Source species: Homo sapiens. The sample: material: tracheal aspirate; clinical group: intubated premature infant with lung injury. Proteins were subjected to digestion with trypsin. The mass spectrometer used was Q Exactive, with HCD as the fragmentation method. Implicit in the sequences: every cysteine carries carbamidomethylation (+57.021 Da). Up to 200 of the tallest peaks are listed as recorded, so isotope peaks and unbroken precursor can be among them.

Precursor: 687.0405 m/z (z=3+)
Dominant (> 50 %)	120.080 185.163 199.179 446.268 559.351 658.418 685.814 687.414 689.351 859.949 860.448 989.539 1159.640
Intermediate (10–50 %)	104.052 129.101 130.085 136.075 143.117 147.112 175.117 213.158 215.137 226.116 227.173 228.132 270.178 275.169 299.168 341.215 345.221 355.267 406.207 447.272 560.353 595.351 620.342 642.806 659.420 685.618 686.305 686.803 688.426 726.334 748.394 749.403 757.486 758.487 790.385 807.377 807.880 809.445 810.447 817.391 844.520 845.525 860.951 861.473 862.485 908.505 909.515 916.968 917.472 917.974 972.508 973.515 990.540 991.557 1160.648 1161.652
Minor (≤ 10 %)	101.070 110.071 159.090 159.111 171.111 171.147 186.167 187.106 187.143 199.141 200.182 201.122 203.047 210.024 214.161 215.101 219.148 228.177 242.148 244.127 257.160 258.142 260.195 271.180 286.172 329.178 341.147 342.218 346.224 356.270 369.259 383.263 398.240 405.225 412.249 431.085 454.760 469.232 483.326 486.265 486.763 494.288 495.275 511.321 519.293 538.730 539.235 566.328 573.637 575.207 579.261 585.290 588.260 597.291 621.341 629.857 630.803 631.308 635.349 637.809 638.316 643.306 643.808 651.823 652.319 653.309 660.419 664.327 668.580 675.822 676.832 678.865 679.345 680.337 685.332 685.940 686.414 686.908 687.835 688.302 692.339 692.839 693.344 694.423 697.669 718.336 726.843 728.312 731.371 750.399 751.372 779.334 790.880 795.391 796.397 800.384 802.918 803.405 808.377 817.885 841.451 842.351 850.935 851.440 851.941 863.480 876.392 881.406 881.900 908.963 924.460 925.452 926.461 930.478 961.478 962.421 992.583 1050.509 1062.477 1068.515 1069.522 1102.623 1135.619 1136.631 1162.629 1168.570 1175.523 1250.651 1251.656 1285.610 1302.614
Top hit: LLNPQDKDGSFSVVITGLR
Estimated probability: 99%
Mods: none
Monoisotopic mass: 2058.1110 Da
Error: -5.5 ppm
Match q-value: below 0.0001
Organism: Homo sapiens
Precursor neutral mass: 2058.100 Da
Order not shown by the fragments: P4-Q5, D6-K7, D8-S10, G17-L18
Peaks accounted for: 175.117: y1 | 345.221: y3 | 446.268: y4 | 559.351: y5 | 658.418: y6 | 757.486: y7 | 844.520: y8 | 1250.651: y12 | 859.949: y16++ | 573.637: y16+++ | 916.968: y17++ | 227.173: b2 | 341.215: b3 | 566.328: b5 | 809.445: b7 | 405.225: b7++ | 1068.515: b10 | 1302.614: b12 | 851.440: y16-NH3++ | 664.327: b6-NH3 | 1050.509: b10-H2O | 642.806: b12-H2O++ | 692.339: b13-H2O++ | 199.179: a2 | 286.172: SVV internal | 101.070: Q immonium | 120.080: F immonium | 200.182: a2 M+1 | 228.177: b2 M+1 | 342.218: b3 M+1 | 346.224: y3 M+1 | 447.272: y4 M+1 | 560.353: y5 M+1 | 643.306: b12-H2O++ M+1 | 643.808: b12-H2O++ M+2 | 659.420: y6 M+1 | 660.419: y6 M+2 | 692.839: b13-H2O++ M+1 | 693.344: b13-H2O++ M+2 | 758.487: y7 M+1 | 810.447: b7 M+1 | 845.525: y8 M+1 | 851.941: y16-NH3++ M+1 | 860.448: y16++ M+1 | 860.951: y16++ M+2 | 917.472: y17++ M+1 | 917.974: y17++ M+2 | 1069.522: b10 M+1 | 1251.656: y12 M+1